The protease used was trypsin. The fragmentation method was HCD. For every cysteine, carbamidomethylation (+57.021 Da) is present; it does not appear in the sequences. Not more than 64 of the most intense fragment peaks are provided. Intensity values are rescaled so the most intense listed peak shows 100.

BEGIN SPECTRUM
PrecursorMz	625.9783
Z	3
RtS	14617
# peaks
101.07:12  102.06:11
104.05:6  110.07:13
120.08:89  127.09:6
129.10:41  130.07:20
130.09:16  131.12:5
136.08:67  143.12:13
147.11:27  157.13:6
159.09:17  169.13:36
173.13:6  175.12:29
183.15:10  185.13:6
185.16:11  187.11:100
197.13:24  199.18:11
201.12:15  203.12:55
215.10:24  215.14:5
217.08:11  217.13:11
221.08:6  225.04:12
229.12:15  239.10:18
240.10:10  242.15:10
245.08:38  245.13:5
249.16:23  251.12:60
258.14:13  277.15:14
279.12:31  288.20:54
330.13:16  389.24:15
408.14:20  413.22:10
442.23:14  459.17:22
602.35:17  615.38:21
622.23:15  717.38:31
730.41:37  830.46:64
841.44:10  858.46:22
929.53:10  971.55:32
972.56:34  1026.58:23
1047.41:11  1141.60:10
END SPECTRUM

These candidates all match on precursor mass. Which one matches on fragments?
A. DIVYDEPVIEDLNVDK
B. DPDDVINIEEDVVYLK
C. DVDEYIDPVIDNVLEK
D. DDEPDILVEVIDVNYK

Best fit: C

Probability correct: 99%
Annotation:
102.06 immonium E
129.10 y1-H2O
130.09 y1-NH3
136.08 immonium Y
147.11 y1
187.11 a2
215.10 b2
258.14 y2-H2O
330.13 b3
389.24 y3
408.14 int DEY
442.23 int VIDN
459.17 b4
602.35 y5
622.23 b5
717.38 y6
830.46 y7
929.53 y8
1026.58 y9
1141.60 y10